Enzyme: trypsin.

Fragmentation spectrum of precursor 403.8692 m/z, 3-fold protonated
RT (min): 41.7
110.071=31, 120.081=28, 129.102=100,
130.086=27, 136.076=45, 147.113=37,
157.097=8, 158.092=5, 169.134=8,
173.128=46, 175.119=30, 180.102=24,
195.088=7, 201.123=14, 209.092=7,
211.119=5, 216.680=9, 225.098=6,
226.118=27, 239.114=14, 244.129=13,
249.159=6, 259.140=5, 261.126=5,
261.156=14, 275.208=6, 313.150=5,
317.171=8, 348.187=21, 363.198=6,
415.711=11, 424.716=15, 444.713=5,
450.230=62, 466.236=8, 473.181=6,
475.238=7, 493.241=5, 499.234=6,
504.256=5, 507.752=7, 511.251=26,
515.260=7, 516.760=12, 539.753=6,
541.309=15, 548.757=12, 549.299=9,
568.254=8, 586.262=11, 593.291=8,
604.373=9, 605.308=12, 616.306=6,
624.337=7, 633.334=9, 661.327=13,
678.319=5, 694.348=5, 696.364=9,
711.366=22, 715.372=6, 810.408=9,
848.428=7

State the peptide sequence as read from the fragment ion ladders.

The precursor sits at m/z 403.8692 with charge 3+, so the neutral mass is 1208.586 Da.

y-ion series, C-terminus onward, starting at 19.018 (water plus a proton):
y1 147.113: +128.095 = K
y2 261.156: +114.043 = N
y3 348.187: +87.031 = S
y4 511.251: +163.064 = Y
y5 624.337: +113.086 = L/I
y6 711.366: +87.029 = S
y7 848.428: +137.062 = H
From the last y ion to the whole peptide (MH+): 361.17 = an unresolved gap

The b series goes from the N-terminus, and its starting value is a proton (1.007):
b2 261.126: +260.119 = possibly L/I + M(+15.99), or P + Y
b4 499.234: +238.108 = possibly H + T
b5 586.262: +87.028 = S

The complement of y 848.428 lies 101.05 from b 261.126: T

Partial sequence: <gap 260.119>THSLYSNK. Read L as L or I.

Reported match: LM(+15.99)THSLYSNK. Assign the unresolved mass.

- LM(+15.99): calculated 260.119, observed 260.119
The whole peptide comes to 1208.586 Da, against 1208.586 measured.

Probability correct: 99%
Peak annotations: y(1) at 147.113 | y(2) at 261.156 | y(3) at 348.187 | y(4) at 511.251 | y(5) at 624.337 | y(6) at 711.366 | y(7) at 848.428 | y(7)(2+) at 424.716 | y(8)(2+) at 475.238 | y(9)(2+) at 548.757 | b(2) at 261.126 | b(4) at 499.234 | b(5) at 586.262 | y(1)-H2O at 129.102 | y(1)-NH3 at 130.086 | y(2)-NH3 at 244.129 | y(4)-H2O at 493.241 | y(6)-NH3 at 694.348 | y(7)-H2O(2+) at 415.711 | y(8)-H2O(2+) at 466.236 | y(9)-CH4SO(2+) at 516.760 | y(9)-H2O(2+) at 539.753 | b(5)-H2O at 568.254 | M(+15.99)THS internal at 473.181 | imm. H at 110.071 | imm. Y at 136.076